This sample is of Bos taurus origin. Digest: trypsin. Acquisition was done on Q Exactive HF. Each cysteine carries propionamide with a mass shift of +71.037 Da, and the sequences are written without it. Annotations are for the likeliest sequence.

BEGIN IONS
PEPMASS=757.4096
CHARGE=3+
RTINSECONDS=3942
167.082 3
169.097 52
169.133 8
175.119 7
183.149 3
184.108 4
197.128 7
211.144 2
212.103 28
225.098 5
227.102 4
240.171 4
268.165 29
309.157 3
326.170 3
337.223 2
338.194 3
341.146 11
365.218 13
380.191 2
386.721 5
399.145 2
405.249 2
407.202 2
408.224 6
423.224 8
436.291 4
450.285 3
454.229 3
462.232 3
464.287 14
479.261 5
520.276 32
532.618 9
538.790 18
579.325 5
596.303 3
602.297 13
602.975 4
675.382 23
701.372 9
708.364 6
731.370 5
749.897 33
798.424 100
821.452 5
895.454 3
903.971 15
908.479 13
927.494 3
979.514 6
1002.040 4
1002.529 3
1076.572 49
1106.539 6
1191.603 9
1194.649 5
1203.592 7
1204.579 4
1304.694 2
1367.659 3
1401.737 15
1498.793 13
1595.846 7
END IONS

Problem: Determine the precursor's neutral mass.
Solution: Taking the proton mass 1.00728 off the m/z and then multiplying by 3 gives 2269.207 Da.

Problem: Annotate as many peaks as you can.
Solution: 175.119 (y1+) | 450.285 (y3+) | 579.325 (y4+) | 708.364 (y5+) | 821.452 (y6+) | 908.479 (y7+) | 979.514 (y8+) | 1076.572 (y9+) | 538.790 (y9++) | 1191.603 (y10+) | 596.303 (y10++) | 1304.694 (y11+) | 1401.737 (y12+) | 701.372 (y12++) | 1498.793 (y13+) | 749.897 (y13++) | 1595.846 (y14+) | 798.424 (y14++) | 903.971 (y16++) | 1002.040 (y18++) | 169.097 (b2+) | 268.165 (b3+) | 365.218 (b4+) | 464.287 (b5+) | 675.382 (b7+) | 1194.649 (b12+) | 895.454 (y16-NH3++) | 240.171 (a3+) | 337.223 (a4+) | 436.291 (a5+) | 169.133 (internal VP-CO) | 183.149 (internal PI-CO) | 184.108 (internal PN-CO) | 197.128 (internal VP) | 211.144 (internal PI) | 212.103 (internal PN) | 309.157 (internal PNP) | 326.170 (internal PID) | 405.249 (internal PPPI) | 408.224 (internal PVPN) | 423.224 (internal PPID) | 520.276 (internal PPPID)

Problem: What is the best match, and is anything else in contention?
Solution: PAVPVPNPPPIDPASLEEFKR (secure)

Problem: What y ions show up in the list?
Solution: y1, y3, y4, y5, y6, y7, y8, y9, y10, y11, y12, y13, y14, y16 and y18.

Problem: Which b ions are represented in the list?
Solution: b2, b3, b4, b5, b7 and b12.

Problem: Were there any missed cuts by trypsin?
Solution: 1 altogether: after K20.

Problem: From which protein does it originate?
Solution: Plasmalemma vesicle associated protein (PLVAP, Q3ZC85), residues 403 to 423.